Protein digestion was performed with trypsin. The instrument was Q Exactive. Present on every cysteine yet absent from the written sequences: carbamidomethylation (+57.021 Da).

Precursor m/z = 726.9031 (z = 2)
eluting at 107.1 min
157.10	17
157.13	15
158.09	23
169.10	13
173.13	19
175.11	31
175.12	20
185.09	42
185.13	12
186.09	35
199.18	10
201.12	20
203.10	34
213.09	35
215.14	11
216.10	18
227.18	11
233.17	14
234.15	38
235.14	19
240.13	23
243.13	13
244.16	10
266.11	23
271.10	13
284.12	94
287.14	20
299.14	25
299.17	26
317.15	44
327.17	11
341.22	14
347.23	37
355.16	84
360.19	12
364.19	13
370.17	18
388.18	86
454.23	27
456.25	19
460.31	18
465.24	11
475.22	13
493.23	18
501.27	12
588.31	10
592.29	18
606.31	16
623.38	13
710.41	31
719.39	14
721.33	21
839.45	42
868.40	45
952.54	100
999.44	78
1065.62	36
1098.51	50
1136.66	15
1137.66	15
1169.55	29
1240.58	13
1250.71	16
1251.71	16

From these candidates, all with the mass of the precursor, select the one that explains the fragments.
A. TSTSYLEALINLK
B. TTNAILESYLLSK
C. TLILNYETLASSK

TTNAILESYLLSK, listed as B.

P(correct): 99%
Peak annotations: y(2) 234.15, y(3) 347.23, y(4) 460.31, y(5) 623.38, y(6) 710.41, y(7) 839.45, y(8) 952.54, y(9) 1065.62, y(10) 1136.66, y(11) 1250.71, b(2) 203.10, b(3) 317.15, b(4) 388.18, b(5) 501.27, b(2)-H2O 185.09, b(3)-H2O 299.14, b(4)-H2O 370.17, a(2) 175.11, a(4) 360.19, int. TNA 287.14, int. NAI 299.17, int. SYL 364.19, int. LESY 493.23, y(10) 13C 1137.66, y(11) 13C 1251.71